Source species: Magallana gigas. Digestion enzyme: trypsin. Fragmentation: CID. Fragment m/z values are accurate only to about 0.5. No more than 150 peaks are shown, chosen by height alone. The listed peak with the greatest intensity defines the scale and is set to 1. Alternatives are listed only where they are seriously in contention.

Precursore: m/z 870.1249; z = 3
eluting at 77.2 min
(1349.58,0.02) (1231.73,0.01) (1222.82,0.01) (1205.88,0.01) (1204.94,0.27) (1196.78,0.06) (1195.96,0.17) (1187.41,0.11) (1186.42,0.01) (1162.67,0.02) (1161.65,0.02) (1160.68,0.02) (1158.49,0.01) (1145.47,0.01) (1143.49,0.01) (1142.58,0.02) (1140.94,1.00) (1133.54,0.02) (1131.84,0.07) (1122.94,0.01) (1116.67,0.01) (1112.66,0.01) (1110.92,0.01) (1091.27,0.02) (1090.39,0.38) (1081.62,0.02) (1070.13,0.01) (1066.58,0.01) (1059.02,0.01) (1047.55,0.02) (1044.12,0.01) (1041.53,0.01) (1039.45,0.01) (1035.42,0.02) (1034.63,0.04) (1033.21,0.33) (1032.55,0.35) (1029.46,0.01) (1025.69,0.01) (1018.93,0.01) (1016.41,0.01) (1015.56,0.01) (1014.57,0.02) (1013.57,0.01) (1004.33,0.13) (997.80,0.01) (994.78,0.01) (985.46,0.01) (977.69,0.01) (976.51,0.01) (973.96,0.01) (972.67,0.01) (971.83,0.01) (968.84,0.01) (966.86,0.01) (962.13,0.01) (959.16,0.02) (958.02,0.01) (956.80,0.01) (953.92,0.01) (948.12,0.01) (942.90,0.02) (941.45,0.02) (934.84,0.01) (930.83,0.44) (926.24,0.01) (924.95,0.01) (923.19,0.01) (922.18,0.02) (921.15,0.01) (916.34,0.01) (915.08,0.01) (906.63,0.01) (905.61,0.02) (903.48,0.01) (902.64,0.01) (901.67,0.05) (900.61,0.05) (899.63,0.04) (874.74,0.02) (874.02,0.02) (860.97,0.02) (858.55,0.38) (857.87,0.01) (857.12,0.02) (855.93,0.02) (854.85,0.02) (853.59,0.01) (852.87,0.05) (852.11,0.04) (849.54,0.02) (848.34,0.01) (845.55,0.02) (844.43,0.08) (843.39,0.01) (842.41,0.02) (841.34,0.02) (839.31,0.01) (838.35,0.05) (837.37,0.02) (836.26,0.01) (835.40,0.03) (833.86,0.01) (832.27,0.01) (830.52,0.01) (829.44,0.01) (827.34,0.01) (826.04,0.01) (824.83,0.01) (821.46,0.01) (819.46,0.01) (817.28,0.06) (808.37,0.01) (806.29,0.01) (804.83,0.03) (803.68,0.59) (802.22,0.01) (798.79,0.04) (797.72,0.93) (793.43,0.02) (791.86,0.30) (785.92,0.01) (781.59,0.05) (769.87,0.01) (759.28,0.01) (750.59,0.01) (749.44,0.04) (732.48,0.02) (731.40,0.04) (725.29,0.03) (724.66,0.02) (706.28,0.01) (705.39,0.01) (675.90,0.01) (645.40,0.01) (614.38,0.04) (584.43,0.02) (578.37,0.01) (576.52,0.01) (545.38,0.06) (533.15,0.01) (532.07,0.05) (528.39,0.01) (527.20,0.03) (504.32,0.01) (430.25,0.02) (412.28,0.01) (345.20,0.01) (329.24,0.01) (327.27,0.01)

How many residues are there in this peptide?
The peptide has 24 residues.

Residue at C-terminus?
Lysine, K.

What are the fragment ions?
y5 614.38, y9 1034.63, y14++ 781.59, y15++ 817.28, y17++ 930.83, y18++ 1004.33, y19++ 1032.55, y20++ 1090.39, y21++ 1140.94, y22++ 1204.94, y22+++ 803.68, y23+++ 841.34, b5 545.38, b7 749.44, b5-H2O 527.20, b7-H2O 731.40, b8-H2O 844.43, y22-H2O++ or y22-NH3++ 1195.96, b5-H2O isotope 528.39, b7-H2O isotope 732.48, b7 isotope 750.59, b8-H2O isotope 845.55

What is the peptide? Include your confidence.
SLQTDGFLNAIVSEVESGFPKLEK
Confidence: very high

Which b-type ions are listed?
b5 and b7.

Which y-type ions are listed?
y5, y9, y14, y15, y17, y18, y19, y20, y21, y22 and y23.

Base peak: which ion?
That's y21++ at m/z 1140.94, in other words the last 21 residues (TDGFLNAIVSEVESGFPKLEK), charge 2+.